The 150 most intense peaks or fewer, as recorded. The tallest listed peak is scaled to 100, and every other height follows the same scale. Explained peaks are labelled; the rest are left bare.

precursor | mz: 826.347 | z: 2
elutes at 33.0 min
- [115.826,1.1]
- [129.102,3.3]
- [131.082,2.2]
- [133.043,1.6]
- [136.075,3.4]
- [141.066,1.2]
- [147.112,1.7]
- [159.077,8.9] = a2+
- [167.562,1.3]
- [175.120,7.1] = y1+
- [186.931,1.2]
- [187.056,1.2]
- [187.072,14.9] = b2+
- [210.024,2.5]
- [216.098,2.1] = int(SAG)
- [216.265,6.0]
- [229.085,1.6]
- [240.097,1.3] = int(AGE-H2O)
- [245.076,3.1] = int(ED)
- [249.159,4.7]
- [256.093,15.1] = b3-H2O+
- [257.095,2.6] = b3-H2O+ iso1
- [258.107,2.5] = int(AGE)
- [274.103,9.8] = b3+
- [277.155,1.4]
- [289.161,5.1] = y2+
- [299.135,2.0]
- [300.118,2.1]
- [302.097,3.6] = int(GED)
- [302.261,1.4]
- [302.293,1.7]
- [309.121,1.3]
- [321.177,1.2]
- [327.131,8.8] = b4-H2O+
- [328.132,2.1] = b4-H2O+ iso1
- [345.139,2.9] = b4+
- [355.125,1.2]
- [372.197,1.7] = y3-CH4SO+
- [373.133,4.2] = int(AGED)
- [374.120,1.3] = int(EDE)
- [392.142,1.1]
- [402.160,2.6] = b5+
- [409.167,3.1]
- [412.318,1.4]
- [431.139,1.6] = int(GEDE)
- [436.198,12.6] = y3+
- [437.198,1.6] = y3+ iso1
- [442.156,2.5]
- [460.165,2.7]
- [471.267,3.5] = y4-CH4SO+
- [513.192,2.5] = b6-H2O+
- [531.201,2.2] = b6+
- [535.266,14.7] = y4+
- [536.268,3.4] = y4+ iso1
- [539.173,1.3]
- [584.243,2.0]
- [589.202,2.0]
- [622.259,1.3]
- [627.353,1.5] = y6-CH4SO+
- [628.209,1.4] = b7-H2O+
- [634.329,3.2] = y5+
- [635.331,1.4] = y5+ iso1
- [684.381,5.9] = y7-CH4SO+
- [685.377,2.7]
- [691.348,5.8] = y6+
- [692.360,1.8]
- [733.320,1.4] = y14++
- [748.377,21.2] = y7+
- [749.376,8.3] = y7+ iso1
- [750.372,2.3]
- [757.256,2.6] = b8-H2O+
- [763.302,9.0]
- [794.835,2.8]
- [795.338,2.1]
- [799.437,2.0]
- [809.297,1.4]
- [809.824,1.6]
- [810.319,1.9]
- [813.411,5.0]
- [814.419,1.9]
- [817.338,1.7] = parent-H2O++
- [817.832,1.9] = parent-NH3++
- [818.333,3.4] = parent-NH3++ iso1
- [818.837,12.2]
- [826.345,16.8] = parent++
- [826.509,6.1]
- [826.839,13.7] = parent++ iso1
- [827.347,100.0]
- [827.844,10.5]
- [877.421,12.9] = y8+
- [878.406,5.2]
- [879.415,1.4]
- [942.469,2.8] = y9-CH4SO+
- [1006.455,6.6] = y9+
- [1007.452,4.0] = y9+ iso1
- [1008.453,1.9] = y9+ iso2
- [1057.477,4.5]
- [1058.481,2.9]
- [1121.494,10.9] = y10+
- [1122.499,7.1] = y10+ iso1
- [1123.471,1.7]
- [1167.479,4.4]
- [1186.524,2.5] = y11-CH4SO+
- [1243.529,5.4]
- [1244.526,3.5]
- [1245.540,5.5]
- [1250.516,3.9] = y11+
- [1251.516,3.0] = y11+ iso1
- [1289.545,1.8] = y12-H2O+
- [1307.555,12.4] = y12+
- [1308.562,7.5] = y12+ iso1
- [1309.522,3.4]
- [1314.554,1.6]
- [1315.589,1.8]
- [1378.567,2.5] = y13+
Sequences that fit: {"DASAGEDEEGGVVM[Oxidation]NR": "99%"}
Chemical formula: C63H102N20O30S | Calculated monoisotopic mass: 1650.6791 Da | Matched intensity: 54% | Protein: Dihydroxy-acid dehydratase, N-termnial part (DAD, D7FUH0) | Position in protein: 2-17 | Species: Ectocarpus siliculosus | Order not shown by the fragments: D1-A2

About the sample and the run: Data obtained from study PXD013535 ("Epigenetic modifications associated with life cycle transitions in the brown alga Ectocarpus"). In terms of species, the sample is from Ectocarpus siliculosus. Sample details: strain: Ec32; material: histones from isolated nuclei; extract: acid-extracted histones, SDS-PAGE gel band, protease digest. The sample was digested using trypsin. Data were collected with HCD fragmentation on Q Exactive HF-X.